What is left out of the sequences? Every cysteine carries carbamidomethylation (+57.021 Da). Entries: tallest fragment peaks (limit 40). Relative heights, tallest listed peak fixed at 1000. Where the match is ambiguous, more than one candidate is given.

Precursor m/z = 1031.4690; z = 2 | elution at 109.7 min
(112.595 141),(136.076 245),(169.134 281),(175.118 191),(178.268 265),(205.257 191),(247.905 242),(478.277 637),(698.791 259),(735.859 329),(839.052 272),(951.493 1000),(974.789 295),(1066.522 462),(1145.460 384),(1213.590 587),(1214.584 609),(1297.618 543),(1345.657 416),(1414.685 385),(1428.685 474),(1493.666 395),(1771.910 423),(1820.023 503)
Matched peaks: 175.118 -> y1 +R, 478.277 -> y4 +GFV, 951.493 -> y9, 1066.522 -> y10 +D, 1213.590 -> y11 +F, 1214.584 -> y11 isotope
Likeliest peptide: VLDNEMM(ox)FDGSSIEGFVR
Conf.: tentative
Competing matches: VLDNEM(ox)MFDGSSIEGFVR [speculative]
Positional isomers that this scan does not fully resolve.
Measured neutral mass: 2060.923 Da

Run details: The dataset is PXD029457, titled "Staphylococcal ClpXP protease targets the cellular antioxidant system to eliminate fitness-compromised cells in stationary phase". The biological material was derived from Staphylococcus aureus. enzyme=trypsin. Analysis was carried out on Orbitrap Fusion Lumos.